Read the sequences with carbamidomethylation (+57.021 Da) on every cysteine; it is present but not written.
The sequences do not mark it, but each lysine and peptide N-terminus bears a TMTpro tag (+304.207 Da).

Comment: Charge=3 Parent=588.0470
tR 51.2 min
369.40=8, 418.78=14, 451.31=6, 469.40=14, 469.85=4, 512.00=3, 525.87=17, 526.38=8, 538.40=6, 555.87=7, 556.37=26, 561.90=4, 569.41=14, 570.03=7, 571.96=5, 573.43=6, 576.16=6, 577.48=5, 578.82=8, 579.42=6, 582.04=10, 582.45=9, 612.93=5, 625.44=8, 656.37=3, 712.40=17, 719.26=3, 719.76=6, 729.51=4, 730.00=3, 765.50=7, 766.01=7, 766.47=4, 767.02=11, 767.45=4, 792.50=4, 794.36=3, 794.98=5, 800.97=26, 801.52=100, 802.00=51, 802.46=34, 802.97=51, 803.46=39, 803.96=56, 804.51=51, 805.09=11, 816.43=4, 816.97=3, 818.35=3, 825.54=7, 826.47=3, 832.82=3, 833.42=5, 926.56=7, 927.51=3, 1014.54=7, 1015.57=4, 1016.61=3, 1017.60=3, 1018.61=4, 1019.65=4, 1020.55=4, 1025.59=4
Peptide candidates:
1) KVTLSSSK (fairly confident)
Modifications: only the fixed ones; Elemental formula: C60[13C]21H143N13[15N]6O22; Calculated mass: 1761.1182 Da; Error: +0.6 ppm; Bonds covered: 7 of 7; Species: Homo sapiens; Residues whose order the peaks leave open: none
Ion assignments:
369.40=8 = b1++, 418.78=14 = b2++, 451.31=6 = y1+, 469.40=14 = b3++, 469.85=4 = ?, 512.00=3 = ?, 525.87=17 = b4++, 526.38=8 = ?, 538.40=6 = y2+, 555.87=7 = ?, 556.37=26 = ?, 561.90=4 = ?, 569.41=14 = b5++, 570.03=7 = ?, 571.96=5 = ?, 573.43=6 = ?, 576.16=6 = ?, 577.48=5 = ?, 578.82=8 = ?, 579.42=6 = ?, 582.04=10 = precursor-H2O+++, 582.45=9 = ?, 612.93=5 = b6++, 625.44=8 = y3+, 656.37=3 = ?, 712.40=17 = y4+, 719.26=3 = ?, 719.76=6 = ?, 729.51=4 = ?, 730.00=3 = ?, 765.50=7 = ?, 766.01=7 = ?, 766.47=4 = ?, 767.02=11 = ?, 767.45=4 = ?, 792.50=4 = ?, 794.36=3 = ?, 794.98=5 = ?, 800.97=26 = ?, 801.52=100 = ?, 802.00=51 = ?, 802.46=34 = ?, 802.97=51 = ?, 803.46=39 = ?, 803.96=56 = ?, 804.51=51 = ?, 805.09=11 = ?, 816.43=4 = ?, 816.97=3 = ?, 818.35=3 = ?, 825.54=7 = y5+, 826.47=3 = y5+ isotope, 832.82=3 = ?, 833.42=5 = ?, 926.56=7 = y6+, 927.51=3 = y6+ isotope, 1014.54=7 = ?, 1015.57=4 = ?, 1016.61=3 = ?, 1017.60=3 = ?, 1018.61=4 = ?, 1019.65=4 = ?, 1020.55=4 = ?, 1025.59=4 = y7+

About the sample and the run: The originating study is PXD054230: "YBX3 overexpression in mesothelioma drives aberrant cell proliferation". Species of origin: Homo sapiens. Recorded for this sample: material: cultured cells; mixed conditions: mesothelioma patient-derived cell lines 7T, 8T, 13T and healthy primary control cells. Proteins were proteolysed with trypsin. Peptides were fragmented with CID and the spectra were recorded on Orbitrap Fusion Lumos. Fragments were measured at unit resolution, so match them within 0.5 m/z.